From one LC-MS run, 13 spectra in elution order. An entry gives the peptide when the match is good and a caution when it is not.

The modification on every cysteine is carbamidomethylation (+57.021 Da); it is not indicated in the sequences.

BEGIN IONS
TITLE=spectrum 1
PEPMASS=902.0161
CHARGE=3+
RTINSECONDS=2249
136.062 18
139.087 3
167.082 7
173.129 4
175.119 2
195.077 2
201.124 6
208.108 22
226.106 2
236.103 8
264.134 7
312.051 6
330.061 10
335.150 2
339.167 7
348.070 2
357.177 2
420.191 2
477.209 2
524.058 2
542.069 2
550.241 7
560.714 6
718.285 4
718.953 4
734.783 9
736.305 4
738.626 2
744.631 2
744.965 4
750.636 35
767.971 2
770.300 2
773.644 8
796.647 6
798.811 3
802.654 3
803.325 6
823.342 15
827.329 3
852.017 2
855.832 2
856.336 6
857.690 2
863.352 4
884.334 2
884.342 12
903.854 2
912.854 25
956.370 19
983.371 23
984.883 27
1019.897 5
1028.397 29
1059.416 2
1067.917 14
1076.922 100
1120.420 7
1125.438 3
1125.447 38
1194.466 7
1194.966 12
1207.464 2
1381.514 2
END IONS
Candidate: LSSS(+79.97)PPSGSGGGGGASSSSHCSGESQCR
Est. probability: 0.70
Also possible: LSS(+79.97)SPPSGSGGGGGASSSSHCSGESQCR - 0.25
Same sequence; the site is what is uncertain.
Fragment ions, taking the likeliest candidate: 173.13 [a2] | 175.12 [y1] | 201.12 [b2] | 335.15 [y2] | 339.17 [int PPSG] | 357.18 [b4-H3PO4] | 550.24 [y4] | 560.71 [y9(2+)] | 718.29 [b7-H2O] | 734.78 [y13(2+)] | 770.30 [y14(2+)] | 798.81 [y15(2+)] | 823.34 [y7] | 827.33 [y16(2+)] | 855.83 [y17(2+)] | 884.34 [y18(2+)] | 903.85 [y19-H2O(2+)] | 912.85 [y19(2+)] | 956.37 [y20(2+)] | 983.37 [y8] | 984.88 [b22(2+)] | 1019.90 [y22-NH3(2+)] | 1028.40 [y22(2+)] | 1067.92 [y23-H2O(2+)] | 1076.92 [y23(2+)] | 1120.42 [y9] | 1125.45 [y24(2+)] | 1207.46 [y10] | 1381.51 [y12]

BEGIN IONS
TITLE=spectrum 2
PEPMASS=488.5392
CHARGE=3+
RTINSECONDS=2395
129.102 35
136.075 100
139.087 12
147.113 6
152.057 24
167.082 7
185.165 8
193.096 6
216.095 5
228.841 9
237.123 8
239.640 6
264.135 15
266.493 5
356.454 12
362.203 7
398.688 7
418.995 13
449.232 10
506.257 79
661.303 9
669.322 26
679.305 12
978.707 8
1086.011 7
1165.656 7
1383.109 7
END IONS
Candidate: S(+79.97)PPSTGSTYGSSQK
Est. probability: 0.95
Fragment ions: 129.10 [y1-H2O] | 136.08 [immonium Y] | 147.11 [y1] | 167.08 [b2-H3PO4] | 264.14 [b3-H3PO4] | 362.20 [y3] | 449.23 [y4] | 506.26 [y5] | 669.32 [y6]

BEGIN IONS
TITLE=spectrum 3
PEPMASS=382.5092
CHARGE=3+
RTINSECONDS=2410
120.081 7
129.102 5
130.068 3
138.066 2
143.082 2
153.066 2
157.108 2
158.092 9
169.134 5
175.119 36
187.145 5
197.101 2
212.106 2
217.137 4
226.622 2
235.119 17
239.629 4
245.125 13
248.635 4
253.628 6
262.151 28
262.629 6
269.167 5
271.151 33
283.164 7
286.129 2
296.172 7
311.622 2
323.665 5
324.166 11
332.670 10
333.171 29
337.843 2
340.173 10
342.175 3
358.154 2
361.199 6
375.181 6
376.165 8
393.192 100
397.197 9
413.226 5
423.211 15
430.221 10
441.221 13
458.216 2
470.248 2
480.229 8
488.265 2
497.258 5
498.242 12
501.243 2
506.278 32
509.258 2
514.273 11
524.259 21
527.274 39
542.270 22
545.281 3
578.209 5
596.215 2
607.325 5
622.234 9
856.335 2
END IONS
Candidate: RNS(+79.97)TTIMSR
Est. probability: 0.90
Also possible: RNST(+79.97)TIMSR - 0.10
Same sequence; the site is what is uncertain.
Fragment ions, taking the likeliest candidate: 157.11 [y1-H2O] | 158.09 [y1-NH3] | 175.12 [y1] | 197.10 [y3(2+)] | 245.13 [y2-NH3] | 262.15 [y2] | 271.15 [b2] | 311.62 [b5-H2O(2+)] | 340.17 [b3-H3PO4] | 375.18 [y3-H2O] | 376.17 [y3-NH3] | 393.19 [y3] | 441.22 [b4-H3PO4] | 488.27 [y4-H2O] | 506.28 [y4] | 542.27 [b5-H3PO4] | 607.33 [y5] | 622.23 [b5-H2O]

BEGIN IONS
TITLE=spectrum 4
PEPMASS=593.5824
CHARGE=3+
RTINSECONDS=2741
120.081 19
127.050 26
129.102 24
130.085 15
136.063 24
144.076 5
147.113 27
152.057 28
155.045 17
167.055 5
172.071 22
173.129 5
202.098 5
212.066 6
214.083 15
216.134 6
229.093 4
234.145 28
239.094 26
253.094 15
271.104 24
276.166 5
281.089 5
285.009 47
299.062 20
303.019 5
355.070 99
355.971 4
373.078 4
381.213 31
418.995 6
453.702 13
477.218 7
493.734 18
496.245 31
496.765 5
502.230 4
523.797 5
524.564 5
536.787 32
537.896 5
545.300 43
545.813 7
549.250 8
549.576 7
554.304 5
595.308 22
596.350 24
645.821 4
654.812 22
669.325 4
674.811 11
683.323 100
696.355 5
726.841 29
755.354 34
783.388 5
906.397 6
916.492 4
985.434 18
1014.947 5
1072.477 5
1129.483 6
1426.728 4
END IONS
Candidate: GNGSGGS(+79.97)RENSTVDFSK
Est. probability: 0.90
Also possible: GNGSGGSRENS(+79.97)TVDFSK - 0.10
Same sequence; the site is what is uncertain.
Fragment ions, taking the likeliest candidate: 120.08 [immonium F] | 129.10 [y1-H2O] | 130.09 [y1-NH3] | 144.08 [a2] | 147.11 [y1] | 155.05 [b2-NH3] | 172.07 [b2] | 212.07 [b3-NH3] | 216.13 [y2-H2O] | 229.09 [b3] | 234.15 [y2] | 381.21 [y3] | 496.25 [y4] | 595.31 [y5] | 654.81 [y12-H3PO4(2+)] | 683.32 [y13-H3PO4(2+)] | 696.36 [y6] | 726.84 [y14-H3PO4(2+)] | 755.35 [y15-H3PO4(2+)] | 783.39 [y7]

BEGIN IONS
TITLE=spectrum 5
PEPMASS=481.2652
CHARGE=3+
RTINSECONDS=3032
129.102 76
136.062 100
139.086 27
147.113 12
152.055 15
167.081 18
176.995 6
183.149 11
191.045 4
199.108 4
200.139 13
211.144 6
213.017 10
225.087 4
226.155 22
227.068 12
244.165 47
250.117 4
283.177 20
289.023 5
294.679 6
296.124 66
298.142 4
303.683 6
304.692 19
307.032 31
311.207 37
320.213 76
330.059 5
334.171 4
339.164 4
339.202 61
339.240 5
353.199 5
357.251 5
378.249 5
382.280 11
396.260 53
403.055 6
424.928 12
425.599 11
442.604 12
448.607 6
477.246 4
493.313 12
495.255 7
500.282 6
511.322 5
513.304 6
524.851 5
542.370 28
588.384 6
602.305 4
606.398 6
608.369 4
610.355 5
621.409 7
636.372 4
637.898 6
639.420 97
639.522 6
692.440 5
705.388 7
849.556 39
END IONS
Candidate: S(+79.97)PEAKPLPGKLPK
Est. probability: 0.99
Fragment ions: 129.10 [y1-H2O] | 147.11 [y1] | 167.08 [b2-H3PO4] | 226.16 [y2-H2O] | 244.17 [y2] | 283.18 [int PGK] | 296.12 [b3-H3PO4] | 298.14 [int PEA] | 320.21 [y6(2+)] | 339.24 [y3-H2O] | 353.20 [b7-H3PO4(2+)] | 357.25 [y3] | 396.26 [int LPGK] | 425.60 [y12(3+)] | 448.61 [precursor-H3PO4(3+)] | 493.31 [int PLPGK] | 495.26 [b5-H3PO4] | 524.85 [y10(2+)] | 542.37 [y5] | 606.40 [int PLPGKL] | 636.37 [int PEAKPL] | 637.90 [y12(2+)] | 639.42 [y6] | 705.39 [b7-H3PO4] | 849.56 [y8]

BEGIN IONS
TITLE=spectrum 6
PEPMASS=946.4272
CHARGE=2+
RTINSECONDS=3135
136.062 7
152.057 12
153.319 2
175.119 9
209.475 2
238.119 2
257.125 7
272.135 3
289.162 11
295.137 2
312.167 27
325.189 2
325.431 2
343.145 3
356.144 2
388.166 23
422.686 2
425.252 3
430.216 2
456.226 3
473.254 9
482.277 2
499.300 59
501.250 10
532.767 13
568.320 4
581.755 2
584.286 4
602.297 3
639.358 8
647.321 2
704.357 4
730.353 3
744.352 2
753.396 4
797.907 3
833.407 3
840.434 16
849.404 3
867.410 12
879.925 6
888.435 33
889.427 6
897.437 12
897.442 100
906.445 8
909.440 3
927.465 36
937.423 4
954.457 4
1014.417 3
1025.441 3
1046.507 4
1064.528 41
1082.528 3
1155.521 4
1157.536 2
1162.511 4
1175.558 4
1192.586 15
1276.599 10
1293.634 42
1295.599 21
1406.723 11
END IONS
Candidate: AGAGMITQHSSNAS(+79.97)PINR
Est. probability: 0.99
Fragment ions: 175.12 [y1] | 257.13 [b4] | 272.14 [y2-NH3] | 289.16 [y2] | 325.19 [int PIN] | 388.17 [b5] | 473.25 [a6] | 482.28 [y4-NH3] | 499.30 [y4] | 501.25 [b6] | 532.77 [y10-H3PO4(2+)] | 568.32 [y5-H3PO4] | 581.76 [y10(2+)] | 584.29 [b7-H2O] | 602.30 [b7] | 639.36 [y6-H3PO4] | 647.32 [y12-H3PO4(2+)] | 730.35 [b8] | 753.40 [y7-H3PO4] | 833.41 [y16-H3PO4(2+)] | 840.43 [y8-H3PO4] | 849.40 [b9-H2O] | 867.41 [b9] | 897.44 [precursor-H3PO4(2+)] | 927.47 [y9-H3PO4] | 937.42 [precursor-H2O(2+)] | 954.46 [b10] | 1025.44 [y9] | 1064.53 [y10-H3PO4] | 1155.52 [b12] | 1162.51 [y10] | 1192.59 [y11-H3PO4] | 1293.63 [y12-H3PO4] | 1406.72 [y13-H3PO4]

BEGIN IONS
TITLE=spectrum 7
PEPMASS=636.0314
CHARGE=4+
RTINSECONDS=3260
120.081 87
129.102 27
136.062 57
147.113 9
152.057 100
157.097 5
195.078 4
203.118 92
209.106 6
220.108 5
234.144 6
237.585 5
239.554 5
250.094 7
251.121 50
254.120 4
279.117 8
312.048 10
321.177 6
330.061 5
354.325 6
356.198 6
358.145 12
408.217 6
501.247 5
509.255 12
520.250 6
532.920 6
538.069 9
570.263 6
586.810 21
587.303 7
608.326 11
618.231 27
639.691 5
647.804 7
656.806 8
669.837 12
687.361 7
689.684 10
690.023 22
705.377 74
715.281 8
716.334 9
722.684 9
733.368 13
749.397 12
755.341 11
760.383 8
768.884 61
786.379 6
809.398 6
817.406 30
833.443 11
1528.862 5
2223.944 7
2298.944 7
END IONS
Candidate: FMEQSRS(+79.97)PSVS(+79.97)PSKQPVSTSSK
Est. probability: 0.40
Also possible: FMEQSRS(+79.97)PSVSPS(+79.97)KQPVSTSSK - 0.20; FMEQS(+79.97)RSPSVS(+79.97)PSKQPVSTSSK - 0.10; FMEQSRSPSVS(+79.97)PS(+79.97)KQPVSTSSK - 0.05
Same sequence; the site is what is uncertain.
Fragment ions, taking the likeliest candidate: 120.08 [immonium F] | 129.10 [y1-H2O] | 147.11 [y1] | 234.14 [y2] | 251.12 [a2] | 279.12 [b2] | 321.18 [y3] | 408.22 [y8-H2O(2+)] | 509.26 [y5] | 608.33 [y6] | 647.80 [y12-H2O(2+)] | 656.81 [y12(2+)] | 687.36 [y7-H2O] | 705.38 [y7] | 749.40 [y15-H3PO4(2+)] | 833.44 [y8]

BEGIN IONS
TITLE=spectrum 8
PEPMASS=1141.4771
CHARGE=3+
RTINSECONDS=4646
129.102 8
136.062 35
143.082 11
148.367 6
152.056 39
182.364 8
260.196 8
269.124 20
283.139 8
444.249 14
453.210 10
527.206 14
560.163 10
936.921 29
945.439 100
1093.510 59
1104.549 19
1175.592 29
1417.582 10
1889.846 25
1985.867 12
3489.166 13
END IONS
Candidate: AAGS(+79.97)PSSS(+79.97)DQDEKLPGQDESTAGTSEQNDILK
Est. probability: 0.20
Also possible: AAGS(+79.97)PSS(+79.97)SDQDEKLPGQDESTAGTSEQNDILK - 0.20; AAGS(+79.97)PS(+79.97)SSDQDEKLPGQDESTAGTSEQNDILK - 0.10
Same sequence; the site is what is uncertain.
Fragment ions, taking the likeliest candidate: 129.10 [y1-H2O] | 143.08 [b2] | 260.20 [y2] | 269.12 [b4-H3PO4] | 283.14 [int PGQ] | 453.21 [b6-H3PO4] | 527.21 [int PGQDE] | 936.92 [y18-NH3(2+)] | 945.44 [y18(2+)] | 1104.55 [y10] | 1175.59 [y11] | 1889.85 [y18]

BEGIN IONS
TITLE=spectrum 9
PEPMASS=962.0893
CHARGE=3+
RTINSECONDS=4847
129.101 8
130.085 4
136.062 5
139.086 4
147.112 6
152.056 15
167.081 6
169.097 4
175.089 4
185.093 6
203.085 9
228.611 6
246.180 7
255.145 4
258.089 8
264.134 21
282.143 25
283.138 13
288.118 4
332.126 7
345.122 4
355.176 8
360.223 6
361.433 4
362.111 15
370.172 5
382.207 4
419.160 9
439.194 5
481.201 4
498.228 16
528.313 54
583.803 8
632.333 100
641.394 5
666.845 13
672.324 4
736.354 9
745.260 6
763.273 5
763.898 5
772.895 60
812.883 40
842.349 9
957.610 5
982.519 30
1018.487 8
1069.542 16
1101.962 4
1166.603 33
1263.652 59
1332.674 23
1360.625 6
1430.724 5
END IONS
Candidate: MAESPCSPSGQQPPS(+79.97)PPSPDELPANVK
Est. probability: 0.95
Fragment ions: 129.10 [y1-H2O] | 130.09 [y1-NH3] | 147.11 [y1] | 167.08 [int SP-H2O] | 169.10 [int PA] | 175.09 [a2] | 185.09 [int SP] | 203.09 [b2] | 246.18 [y2] | 258.09 [int PC] | 264.13 [int PPS-H2O] | 282.14 [int PPS] | 283.14 [int PAN] | 288.12 [int AES] | 332.13 [b3] | 345.12 [int SPC] | 360.22 [y3] | 362.11 [int PPS(+79.97)] | 370.17 [int PSGQ] | 382.21 [int PANV] | 419.16 [b4] | 498.23 [int PSGQQ] | 528.31 [y5] | 583.80 [y11(2+)] | 632.33 [y12(2+)] | 641.39 [y6] | 666.85 [y13-H3PO4(2+)] | 745.26 [b7-H2O] | 763.27 [b7] | 763.90 [y15-H3PO4(2+)] | 812.88 [y15(2+)] | 982.52 [y9] | 1069.54 [y10] | 1166.60 [y11] | 1263.65 [y12] | 1332.67 [y13-H3PO4]

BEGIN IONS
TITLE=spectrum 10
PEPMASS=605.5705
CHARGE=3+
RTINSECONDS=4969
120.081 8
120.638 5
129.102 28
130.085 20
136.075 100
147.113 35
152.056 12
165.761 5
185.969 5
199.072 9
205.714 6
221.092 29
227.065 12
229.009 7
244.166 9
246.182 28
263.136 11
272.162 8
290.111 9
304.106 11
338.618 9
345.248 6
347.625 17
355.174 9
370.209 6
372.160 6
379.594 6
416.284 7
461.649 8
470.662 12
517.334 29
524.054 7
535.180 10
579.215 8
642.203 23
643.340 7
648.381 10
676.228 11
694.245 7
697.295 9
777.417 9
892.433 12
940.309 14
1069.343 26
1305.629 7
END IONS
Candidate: (+42.01)-S(+79.97)DQDHSMDEMTAVVK
Est. probability: 0.85
Also possible: (+42.01)-SDQDHS(+79.97)MDEMTAVVK - 0.10
Same sequence; the site is what is uncertain.
Fragment ions, taking the likeliest candidate: 129.10 [y1-H2O] | 130.09 [y1-NH3] | 147.11 [y1] | 227.07 [b2-H3PO4] | 246.18 [y2] | 272.16 [int TAV] | 304.11 [b5-H3PO4(2+)] | 345.25 [y3] | 347.63 [b6-H3PO4(2+)] | 416.28 [y4] | 470.66 [b8-H3PO4(2+)] | 517.33 [y5] | 535.18 [b9-H3PO4(2+)] | 648.38 [y6] | 694.25 [b6-H3PO4] | 777.42 [y7] | 892.43 [y8] | 940.31 [b8-H3PO4] | 1069.34 [b9-H3PO4]

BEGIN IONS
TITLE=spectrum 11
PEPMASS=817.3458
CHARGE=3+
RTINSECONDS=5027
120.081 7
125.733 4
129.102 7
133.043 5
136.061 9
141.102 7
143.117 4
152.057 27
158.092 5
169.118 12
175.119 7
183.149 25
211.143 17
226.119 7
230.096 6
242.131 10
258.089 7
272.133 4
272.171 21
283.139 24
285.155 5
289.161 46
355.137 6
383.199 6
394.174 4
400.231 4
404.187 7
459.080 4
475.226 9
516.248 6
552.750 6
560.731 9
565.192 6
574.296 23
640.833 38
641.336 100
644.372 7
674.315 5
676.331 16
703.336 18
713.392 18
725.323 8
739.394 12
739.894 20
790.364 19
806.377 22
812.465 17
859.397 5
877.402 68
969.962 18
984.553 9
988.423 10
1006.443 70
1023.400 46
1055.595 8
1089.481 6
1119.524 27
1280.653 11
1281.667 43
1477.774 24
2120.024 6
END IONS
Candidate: GHDEGSS(+79.97)LEEPLIESSEVADNR
Est. probability: 0.50
Also possible: GHDEGS(+79.97)SLEEPLIESSEVADNR - 0.50
Same sequence; the site is what is uncertain.
Fragment ions, taking the likeliest candidate: 158.09 [y1-NH3] | 175.12 [y1] | 272.13 [y2-NH3] | 289.16 [y2] | 404.19 [y3] | 475.23 [y4] | 560.73 [b11-H3PO4(2+)] | 565.19 [b6-H2O] | 574.30 [y5] | 703.34 [y6] | 790.36 [y7] | 859.40 [y8-H2O] | 877.40 [y8] | 988.42 [b18(2+)] | 1006.44 [y9] | 1023.40 [b10-H3PO4] | 1089.48 [b21-H3PO4(2+)] | 1119.52 [y10]

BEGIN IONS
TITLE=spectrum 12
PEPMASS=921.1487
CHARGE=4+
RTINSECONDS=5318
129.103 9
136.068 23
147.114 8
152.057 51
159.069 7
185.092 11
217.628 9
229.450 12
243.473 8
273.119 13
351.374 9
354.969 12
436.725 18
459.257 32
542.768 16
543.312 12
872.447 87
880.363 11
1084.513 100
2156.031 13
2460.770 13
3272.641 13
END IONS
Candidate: YTLENKEEGS(+79.97)LSDTEADAVS(+79.97)GQLPDPTTNPSAGK
Est. probability: 0.05
Also possible: YTLENKEEGS(+79.97)LS(+79.97)DTEADAVSGQLPDPTTNPSAGK - 0.05; YTLENKEEGSLS(+79.97)DTEADAVS(+79.97)GQLPDPTTNPSAGK - 0.05; YT(+79.97)LENKEEGS(+79.97)LSDTEADAVSGQLPDPTTNPSAGK - 0.05
Same sequence; the site is what is uncertain.
Fragment ions, taking the likeliest candidate: 129.10 [y1-H2O] | 147.11 [y1] | 185.09 [int PS] | 436.73 [y9(2+)] | 459.26 [y5] | 542.77 [y11(2+)] | 872.45 [y9] | 880.36 [b15-NH3(2+)] | 1084.51 [y11]

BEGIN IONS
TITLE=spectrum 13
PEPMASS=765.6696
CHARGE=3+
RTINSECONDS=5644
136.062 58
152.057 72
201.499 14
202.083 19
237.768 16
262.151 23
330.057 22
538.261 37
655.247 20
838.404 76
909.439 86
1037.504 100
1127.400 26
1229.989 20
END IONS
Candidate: MEGS(+79.97)TISSNGTLGAASNVFESR
Est. probability: 0.15
Also possible: MEGSTIS(+79.97)SNGTLGAASNVFESR - 0.15; MEGSTISS(+79.97)NGTLGAASNVFESR - 0.15; MEGST(+79.97)ISSNGTLGAASNVFESR - 0.10
Same sequence; the site is what is uncertain.
Fragment ions, taking the likeliest candidate: 202.08 [int SN] | 262.15 [y2] | 538.26 [y4] | 838.40 [y7] | 909.44 [y8] | 1037.50 [y10] | 1127.40 [b11-H2O]

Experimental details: Biological source: Homo sapiens. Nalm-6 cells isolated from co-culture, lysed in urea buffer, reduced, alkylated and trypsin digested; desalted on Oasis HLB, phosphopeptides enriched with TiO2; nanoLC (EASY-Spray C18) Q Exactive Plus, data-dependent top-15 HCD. Recorded for this sample: strain: Nalm-6; material: leukaemia cells isolated from co-culture; health: acute lymphoblastic leukaemia; medium: RPMI 1640 with 10% FBS; extract: phosphopeptides (TiO2 enrichment). Enzymatic digestion was performed using trypsin.